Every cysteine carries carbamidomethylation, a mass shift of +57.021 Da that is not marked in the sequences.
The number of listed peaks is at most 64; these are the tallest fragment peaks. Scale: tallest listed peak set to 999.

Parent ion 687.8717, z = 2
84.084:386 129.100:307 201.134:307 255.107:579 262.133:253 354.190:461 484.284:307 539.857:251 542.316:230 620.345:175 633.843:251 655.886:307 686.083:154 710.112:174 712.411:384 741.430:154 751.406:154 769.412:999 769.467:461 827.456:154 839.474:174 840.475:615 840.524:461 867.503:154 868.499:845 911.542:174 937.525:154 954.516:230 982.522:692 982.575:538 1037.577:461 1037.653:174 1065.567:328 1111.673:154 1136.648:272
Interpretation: DRVLVEGVNM[Oxidation]VK - fairly confident
Modified residues: oxidation on M10
Molecular formula: C58H103N17O19S
Theoretical neutral mass: 1373.7337 Da
Explained intensity: 30%
Backbone bonds with an ion: 3 of 11
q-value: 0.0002
Precursor neutral mass: 1373.729 Da
Labelled peaks: b4 484.28; b7 +VEG 769.41; b9 +VN 982.52; y1-H2O 129.10; y8-CH4SO 827.46; b2-NH3 255.11; b7-H2O 751.41; b10-CH4SO 1065.57

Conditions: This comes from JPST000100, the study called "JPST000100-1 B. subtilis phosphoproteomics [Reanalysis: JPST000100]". Sampled organism(s): Bacillus subtilis. Sample details: extract: phosphopeptide enrichment. Digest: trypsin. Acquisition was done on TripleTOF 5600.